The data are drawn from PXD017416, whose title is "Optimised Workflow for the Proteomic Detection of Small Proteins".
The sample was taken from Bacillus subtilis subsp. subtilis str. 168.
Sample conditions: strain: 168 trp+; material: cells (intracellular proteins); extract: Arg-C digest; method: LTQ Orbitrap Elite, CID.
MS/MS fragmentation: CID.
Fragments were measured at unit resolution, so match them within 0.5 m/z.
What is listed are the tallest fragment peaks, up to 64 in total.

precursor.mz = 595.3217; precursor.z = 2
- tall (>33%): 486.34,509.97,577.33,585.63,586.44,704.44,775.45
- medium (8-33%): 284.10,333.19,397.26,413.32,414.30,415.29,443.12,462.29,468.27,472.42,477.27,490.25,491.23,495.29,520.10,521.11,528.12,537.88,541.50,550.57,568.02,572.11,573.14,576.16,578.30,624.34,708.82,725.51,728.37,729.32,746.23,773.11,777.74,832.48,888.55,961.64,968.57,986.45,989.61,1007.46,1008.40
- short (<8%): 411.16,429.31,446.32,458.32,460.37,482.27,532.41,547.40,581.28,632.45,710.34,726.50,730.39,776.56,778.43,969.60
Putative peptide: ISTIAIEEGTR
Confidence in the match: firm, 99%
Formula: C50H88N14O19
Theoretical neutral mass: 1188.6350 Da
Explained intensity: 39%
Bonds covered: 6 of 10
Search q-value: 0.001
Measured neutral mass: 1188.629 Da
Peptide ends: one end was not made by the enzyme
Identified fragments: y3 = 333.19, b4-H2O = 397.26, b4 = 415.29, a5 = 458.32, y4 = 462.29, b5-H2O = 468.27, b5 = 486.34, y9 2+ = 495.29, b6-H2O = 581.28, prec-H2O 2+ = 586.44, y6 = 704.44, b7-H2O = 710.34, b7 = 728.37, y7 = 775.45, y7 iso1 = 776.56, y8 = 888.55, y9 = 989.61